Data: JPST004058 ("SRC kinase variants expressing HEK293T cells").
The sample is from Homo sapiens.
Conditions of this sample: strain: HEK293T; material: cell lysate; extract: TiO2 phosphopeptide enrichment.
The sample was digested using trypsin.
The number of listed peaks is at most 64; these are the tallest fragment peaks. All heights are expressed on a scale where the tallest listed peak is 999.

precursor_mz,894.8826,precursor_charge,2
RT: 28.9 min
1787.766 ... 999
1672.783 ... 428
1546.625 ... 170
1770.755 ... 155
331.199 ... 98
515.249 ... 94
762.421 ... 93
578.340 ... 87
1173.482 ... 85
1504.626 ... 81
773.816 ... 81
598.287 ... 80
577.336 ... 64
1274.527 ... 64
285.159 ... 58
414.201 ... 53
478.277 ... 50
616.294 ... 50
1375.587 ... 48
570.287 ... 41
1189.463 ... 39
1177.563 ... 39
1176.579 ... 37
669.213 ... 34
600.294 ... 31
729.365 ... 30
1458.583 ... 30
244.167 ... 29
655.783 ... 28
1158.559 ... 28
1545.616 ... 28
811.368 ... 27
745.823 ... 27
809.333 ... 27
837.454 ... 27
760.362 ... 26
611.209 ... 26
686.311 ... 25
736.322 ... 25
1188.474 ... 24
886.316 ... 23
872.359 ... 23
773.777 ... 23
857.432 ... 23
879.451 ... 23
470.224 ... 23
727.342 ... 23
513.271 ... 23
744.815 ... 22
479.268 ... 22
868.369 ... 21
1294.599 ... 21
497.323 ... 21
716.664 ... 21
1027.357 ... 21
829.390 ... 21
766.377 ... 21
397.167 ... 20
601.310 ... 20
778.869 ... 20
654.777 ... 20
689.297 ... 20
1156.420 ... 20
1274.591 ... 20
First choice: GNIETTS(ph)EDGQVFSPK, probability 0.99
Modifications: phosphorylation on S7
Theoretical neutral mass: 1787.7615 Da
Bond coverage: 8 of 15
From protein: Zinc finger CCCH domain-containing protein 13 (ZC3H13, Q5T200)
Position in protein: 980-995
Neutral mass: 1787.751 Da
Stretches of unproven order: G1-I3, S7-D9, G10-Q11, V12-F13, P15-K16
Fragment matches:
244.167	y2
285.159	b3
331.199	y3
397.167	b4-NH3
414.201	b4
515.249	b5
577.336	y5
598.287	b6-H2O
616.294	b6
760.362	y14-H3PO4++
762.421	y7
1027.357	b9
1173.482	y10
1274.527	y11
1375.587	y12
1458.583	b13
1504.626	y13
1545.616	b14